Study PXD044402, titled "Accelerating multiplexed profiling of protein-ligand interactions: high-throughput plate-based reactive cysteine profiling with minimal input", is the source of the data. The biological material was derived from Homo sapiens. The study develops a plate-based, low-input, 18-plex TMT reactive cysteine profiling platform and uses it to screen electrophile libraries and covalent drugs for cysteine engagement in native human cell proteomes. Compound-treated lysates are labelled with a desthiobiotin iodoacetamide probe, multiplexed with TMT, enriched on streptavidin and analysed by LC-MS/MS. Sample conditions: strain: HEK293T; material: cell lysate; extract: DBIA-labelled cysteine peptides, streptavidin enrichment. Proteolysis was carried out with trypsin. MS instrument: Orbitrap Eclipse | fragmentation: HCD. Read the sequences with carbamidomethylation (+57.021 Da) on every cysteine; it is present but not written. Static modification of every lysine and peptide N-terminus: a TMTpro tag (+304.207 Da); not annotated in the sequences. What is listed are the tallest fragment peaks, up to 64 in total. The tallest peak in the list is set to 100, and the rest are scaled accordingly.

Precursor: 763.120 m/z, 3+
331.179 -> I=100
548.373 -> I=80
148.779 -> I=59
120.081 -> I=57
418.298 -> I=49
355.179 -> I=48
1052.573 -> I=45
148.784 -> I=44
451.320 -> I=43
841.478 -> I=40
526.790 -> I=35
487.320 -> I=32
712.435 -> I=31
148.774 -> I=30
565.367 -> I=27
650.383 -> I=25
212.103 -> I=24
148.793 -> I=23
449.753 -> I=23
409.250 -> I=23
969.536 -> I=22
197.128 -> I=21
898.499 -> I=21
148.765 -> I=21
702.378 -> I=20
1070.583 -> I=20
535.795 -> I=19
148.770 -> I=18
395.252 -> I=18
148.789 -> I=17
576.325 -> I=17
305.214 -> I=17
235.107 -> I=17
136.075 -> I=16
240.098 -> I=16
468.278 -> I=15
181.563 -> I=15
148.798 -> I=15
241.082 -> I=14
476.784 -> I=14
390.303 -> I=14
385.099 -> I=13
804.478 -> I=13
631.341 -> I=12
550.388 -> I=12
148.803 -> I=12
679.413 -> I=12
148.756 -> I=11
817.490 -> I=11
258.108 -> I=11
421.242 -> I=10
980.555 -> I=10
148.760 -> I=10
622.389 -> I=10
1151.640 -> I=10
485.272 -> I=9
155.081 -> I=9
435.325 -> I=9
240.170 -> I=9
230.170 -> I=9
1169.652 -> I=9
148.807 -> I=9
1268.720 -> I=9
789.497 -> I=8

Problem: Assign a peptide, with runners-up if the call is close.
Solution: LFFEGATVVILNMPK
Est. probability: 99%

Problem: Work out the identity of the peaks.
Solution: 120.081 (immonium F); 240.098 (internal EGA-H2O); 258.108 (internal EGA); 305.214 (cleaved tag); 390.303 (a1); 418.298 (b1); 451.320 (y1); 548.373 (y2); 565.367 (b2); 679.413 (y3); 712.435 (b3); 841.478 (b4); 898.499 (b5); 969.536 (b6); 1052.573 (b7-H2O); 1070.583 (b7); 1151.640 (b8-H2O); 1169.652 (b8); 1268.720 (b9)

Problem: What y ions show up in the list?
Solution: y1, y2 and y3.